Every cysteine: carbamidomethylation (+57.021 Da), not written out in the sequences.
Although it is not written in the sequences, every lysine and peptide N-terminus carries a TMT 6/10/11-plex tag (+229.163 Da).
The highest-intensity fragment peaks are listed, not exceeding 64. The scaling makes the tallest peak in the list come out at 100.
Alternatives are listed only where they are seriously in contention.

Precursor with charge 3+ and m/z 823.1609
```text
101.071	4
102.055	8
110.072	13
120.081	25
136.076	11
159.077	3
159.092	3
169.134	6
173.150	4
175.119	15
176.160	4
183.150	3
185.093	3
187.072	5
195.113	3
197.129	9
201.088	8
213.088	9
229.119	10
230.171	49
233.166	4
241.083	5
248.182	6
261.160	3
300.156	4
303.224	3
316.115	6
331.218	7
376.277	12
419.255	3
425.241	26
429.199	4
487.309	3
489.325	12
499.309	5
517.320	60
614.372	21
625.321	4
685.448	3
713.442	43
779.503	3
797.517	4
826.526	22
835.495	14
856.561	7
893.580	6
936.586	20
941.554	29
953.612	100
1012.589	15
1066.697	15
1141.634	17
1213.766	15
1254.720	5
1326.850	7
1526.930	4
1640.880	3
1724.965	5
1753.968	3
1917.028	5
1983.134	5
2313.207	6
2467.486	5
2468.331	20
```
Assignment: TSVPVLDAELFIPPKINR, 0.99
PTMs: only the fixed ones
Calculated monoisotopic mass: 2466.4616 Da
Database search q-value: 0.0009
Precursor neutral mass: 2466.461 Da
Fragment assignments:
```text
101.071	4 unknown
102.055	8 imm(E)
110.072	13 unknown
120.081	25 imm(F)
136.076	11 unknown
159.077	3 internal DA-28
159.092	3 unknown
169.134	6 internal VP-28
173.150	4 unknown
175.119	15 y1
176.160	4 unknown
183.150	3 unknown
185.093	3 unknown
187.072	5 internal DA
195.113	3 internal PP
197.129	9 internal VP
201.088	8 internal AE
213.088	9 unknown
229.119	10 internal LD
230.171	49 tag ion
233.166	4 internal LF-28
241.083	5 unknown
248.182	6 unknown
261.160	3 internal LF
300.156	4 internal LDA
303.224	3 a1
316.115	6 internal DAE
331.218	7 b1
376.277	12 unknown
419.255	3 unknown
425.241	26 internal PVLD
429.199	4 internal LDAE
487.309	3 unknown
489.325	12 a3
499.309	5 b3-18
517.320	60 b3
614.372	21 b4
625.321	4 internal PVLDAE
685.448	3 a5
713.442	43 b5
779.503	3 internal PPKIN
797.517	4 unknown
826.526	22 b6
835.495	14 unknown
856.561	7 y5
893.580	6 unknown
936.586	20 y6-17
941.554	29 b7
953.612	100 y6
1012.589	15 b8
1066.697	15 y7
1141.634	17 b9
1213.766	15 y8
1254.720	5 b10
1326.850	7 y9
1526.930	4 y11
1640.880	3 unknown
1724.965	5 unknown
1753.968	3 unknown
1917.028	5 unknown
1983.134	5 unknown
2313.207	6 unknown
2467.486	5 p
2468.331	20 unknown
```

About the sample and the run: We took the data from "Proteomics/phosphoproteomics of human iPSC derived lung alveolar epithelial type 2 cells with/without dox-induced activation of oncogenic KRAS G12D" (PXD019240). Taxon: Homo sapiens. Experimental condition: strain: iPSC line with NKX2-1 GFP and SFTPC tdTomato reporters; material: iPSC-derived alveolar epithelial type 2 cells; genotype: doxycycline-inducible KRAS G12D in AAVS1; extract: whole proteome; tmt mix: doxycycline vs vehicle. Digestion was done with trypsin. Acquisition was done on Q Exactive HF-X. Charge deconvolution was applied to those fragments whose charge was readable.